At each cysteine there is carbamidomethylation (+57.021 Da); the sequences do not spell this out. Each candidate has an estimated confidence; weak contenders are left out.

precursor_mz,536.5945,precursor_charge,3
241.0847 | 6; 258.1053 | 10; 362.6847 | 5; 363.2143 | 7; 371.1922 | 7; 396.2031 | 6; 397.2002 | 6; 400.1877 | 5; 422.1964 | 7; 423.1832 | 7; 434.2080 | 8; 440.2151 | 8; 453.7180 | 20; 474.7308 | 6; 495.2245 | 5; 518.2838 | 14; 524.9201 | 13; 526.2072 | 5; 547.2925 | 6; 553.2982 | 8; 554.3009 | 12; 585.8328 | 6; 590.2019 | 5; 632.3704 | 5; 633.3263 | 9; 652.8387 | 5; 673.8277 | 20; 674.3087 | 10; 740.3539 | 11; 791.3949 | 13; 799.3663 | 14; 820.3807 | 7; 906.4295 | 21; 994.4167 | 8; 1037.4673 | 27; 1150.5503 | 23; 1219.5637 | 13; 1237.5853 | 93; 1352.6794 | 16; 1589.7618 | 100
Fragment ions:
y4+: 518.2838
y6+: 791.3949
y6++: 396.2031
y7+: 906.4295
y7++: 453.7180
y8+: 1037.4673
y9+: 1150.5503
y10+: 1237.5853
y12++: 740.3539
b2+: 258.1053
b3+: 371.1922
y3-H2O+: 363.2143
y10-H2O+: 1219.5637
b2-NH3+: 241.0847
b4-H2O+: 440.2151
b5-H2O+: 553.2982
b7-H2O+: 799.3663
int N[+0.9840]CLH: 526.2072
Shortlist:
1. QEISIMN[+0.9840]CLHHPK | high
Modified residues: deamidation on N7
Molecular formula: C68H110N20O21S2
Monoisotopic mass: 1606.7596 Da
Intensity explained: 53%
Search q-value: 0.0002
Protein's organism: Homo sapiens
Observed mass: 1606.762 Da

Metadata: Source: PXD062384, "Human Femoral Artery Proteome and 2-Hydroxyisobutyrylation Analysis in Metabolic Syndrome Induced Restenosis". The sample under study is from Homo sapiens. Digestion was done with trypsin. Recorded on timsTOF Pro. Peaks come from MaxQuant's processed lists, in which most multiply charged fragments are given as 1+.